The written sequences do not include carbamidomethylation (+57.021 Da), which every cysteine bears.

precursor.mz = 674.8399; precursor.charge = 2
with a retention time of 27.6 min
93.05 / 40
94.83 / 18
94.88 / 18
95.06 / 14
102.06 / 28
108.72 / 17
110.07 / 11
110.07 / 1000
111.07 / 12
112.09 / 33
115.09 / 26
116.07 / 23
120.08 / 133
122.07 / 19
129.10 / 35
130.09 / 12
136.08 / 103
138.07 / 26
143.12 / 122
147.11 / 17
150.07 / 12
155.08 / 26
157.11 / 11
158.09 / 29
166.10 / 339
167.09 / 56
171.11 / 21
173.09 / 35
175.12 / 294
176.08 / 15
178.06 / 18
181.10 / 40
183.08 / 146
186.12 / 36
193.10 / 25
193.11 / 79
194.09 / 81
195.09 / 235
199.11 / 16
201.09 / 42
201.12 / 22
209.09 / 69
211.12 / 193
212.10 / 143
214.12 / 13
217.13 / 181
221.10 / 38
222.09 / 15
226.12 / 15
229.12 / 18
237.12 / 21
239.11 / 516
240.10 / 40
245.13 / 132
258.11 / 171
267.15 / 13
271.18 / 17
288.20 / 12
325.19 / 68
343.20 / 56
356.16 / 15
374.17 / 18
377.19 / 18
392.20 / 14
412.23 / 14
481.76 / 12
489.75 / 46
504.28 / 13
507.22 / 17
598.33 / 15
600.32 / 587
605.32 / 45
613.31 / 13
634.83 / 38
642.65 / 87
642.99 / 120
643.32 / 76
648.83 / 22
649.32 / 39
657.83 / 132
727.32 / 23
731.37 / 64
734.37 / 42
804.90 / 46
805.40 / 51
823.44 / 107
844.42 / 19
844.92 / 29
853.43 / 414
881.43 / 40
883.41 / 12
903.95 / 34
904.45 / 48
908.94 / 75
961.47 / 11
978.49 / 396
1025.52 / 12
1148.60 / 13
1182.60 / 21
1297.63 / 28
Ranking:
- EAGIPFETSLER: 0.95
Molecular formula: C59H93N15O21 | Matched intensity: 20% | Backbone bonds with an ion: 8 of 11 | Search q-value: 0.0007 | Source protein: Succinate--CoA ligase [ADP-forming] subunit beta (sucC, O27115) | Protein's organism: Methanothermobacter thermautotrophicus | Precursor neutral mass: 1347.665 Da
Fragment matches:
- a(1)+, 102.06
- imm R-NH3, 112.09
- imm F, 120.08
- y(1)-H2O+, 157.11
- y(1)-NH3+, 158.09
- a(2)+, 173.09
- y(1)+, 175.12
- b(2)-H2O+, 183.08
- b(2)+, 201.09
- b(3)-H2O+, 240.10
- b(3)+, 258.11
- y(8)++, 489.75
- y(4)+, 504.28
- y(5)+, 605.32
- y(6)+, 734.37
- y(7)+, 881.43
- y(8)-NH3+, 961.47
- y(8)+, 978.49
- y(10)+, 1148.60

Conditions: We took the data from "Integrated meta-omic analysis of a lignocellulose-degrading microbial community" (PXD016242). Sample conditions: organism: SEM1b microbial consortium (Ruminiclostridium thermocellum, Coprothermobacter proteolyticus, Methanothermobacter thermautotrophicus and others); material: cells from culture; medium: spruce cellulose medium; time: 13 h. Cleavage enzyme: trypsin. Data were collected with HCD fragmentation on Q Exactive.